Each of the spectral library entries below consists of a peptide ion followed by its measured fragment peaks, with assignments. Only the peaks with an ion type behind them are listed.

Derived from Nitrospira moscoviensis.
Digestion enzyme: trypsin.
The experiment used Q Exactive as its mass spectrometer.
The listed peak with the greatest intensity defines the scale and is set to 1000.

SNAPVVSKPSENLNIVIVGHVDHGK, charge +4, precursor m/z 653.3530
185.054, 99 <b2-NH3>
185.163, 88 <internal IV-CO>
197.127, 287 <internal PV>
199.143, 57 <internal VV>
200.138, 77 <internal NL-CO>
202.081, 1000 <b2>
204.134, 83 <y2>
213.157, 61 <internal IV>
216.133, 167 <internal SK>
228.133, 80 <internal NL>
273.118, 207 <b3>
296.195, 96 <internal PVV>
327.202, 65 <internal NIV>
341.191, 153 <y3>
456.220, 86 <y4>
555.282, 123 <y5>
692.347, 145 <y6>
731.364, 58 <y7-H2O>
749.370, 384 <y7>
848.434, 311 <y8>
905.976, 71 <y17-NH3(2+)>
914.487, 123 <y17(2+)>
914.993, 164 <y17(2+) 13C>
961.512, 277 <y9>
1060.586, 185 <y10>
1173.665, 65 <y11>
ID confidence: 0.99

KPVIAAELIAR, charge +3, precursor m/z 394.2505
84.045, 148 <immonium E-H2O>
84.081, 232 <immonium K-NH3>
86.097, 1000 <immonium L/I>
102.055, 161 <immonium E>
158.092, 60 <y1-NH3>
175.118, 269 <y1>
197.127, 88 <internal PV>
229.128, 59 <y2-NH3>
246.154, 139 <y2>
359.238, 180 <y3>
472.321, 194 <y4>
509.344, 72 <b5>
580.372, 57 <b6>
709.416, 108 <b7>
ID confidence: 0.99